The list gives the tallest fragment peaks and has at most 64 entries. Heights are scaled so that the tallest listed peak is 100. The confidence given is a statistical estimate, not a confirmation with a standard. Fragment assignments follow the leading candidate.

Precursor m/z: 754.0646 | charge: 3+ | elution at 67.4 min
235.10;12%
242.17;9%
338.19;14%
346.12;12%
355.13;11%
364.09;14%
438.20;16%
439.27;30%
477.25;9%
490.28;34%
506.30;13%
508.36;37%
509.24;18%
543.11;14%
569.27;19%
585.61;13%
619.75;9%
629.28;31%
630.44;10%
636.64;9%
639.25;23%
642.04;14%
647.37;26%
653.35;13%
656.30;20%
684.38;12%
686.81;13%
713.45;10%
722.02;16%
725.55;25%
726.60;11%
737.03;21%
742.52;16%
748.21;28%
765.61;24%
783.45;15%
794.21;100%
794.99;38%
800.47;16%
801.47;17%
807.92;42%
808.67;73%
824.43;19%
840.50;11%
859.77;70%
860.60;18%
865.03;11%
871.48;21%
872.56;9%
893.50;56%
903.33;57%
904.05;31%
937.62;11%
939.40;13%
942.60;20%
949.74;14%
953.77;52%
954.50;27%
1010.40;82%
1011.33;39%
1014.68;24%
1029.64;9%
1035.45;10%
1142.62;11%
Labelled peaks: y5+ = 653.35 | y6+ +F = 800.47 | y7+ +A = 871.48 | y8+ +A = 942.60 | y10+ +SL = 1142.62 | y15++ = 765.61 | y16++ +G = 794.21 | y17++ +M = 859.77 | y18++ +S = 903.33 | y19++ +T = 953.77 | y20++ +I = 1010.40 | b2+ +QI = 242.17 | b3+ +I = 355.13 | y6-NH3+ = 783.45 | b6-H2O+ = 656.30 | b8-NH3+ = 801.47 | b4-H2O+ or b9++ = 438.20 | b4-NH3+ or y12+++ = 439.27 | y14++ or b16-H2O++ = 722.02 | prec-H2O+++ = 748.21 | y7+ isotope = 872.56
Matches:
1. QIITSMGSGATASLAAFDHLIR: almost certain, 99%
PTMs: none; Formula: C98H162N28O31S; Explained intensity: 42%; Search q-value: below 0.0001; Neutral mass: 2259.172 Da

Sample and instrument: Sample: Cutibacterium granulosum DSM 20700. Proteins were cut into peptides with trypsin. Recorded with CID fragmentation (instrument: Orbitrap Fusion Lumos). Fragments were measured at unit resolution, so match them within 0.5 m/z.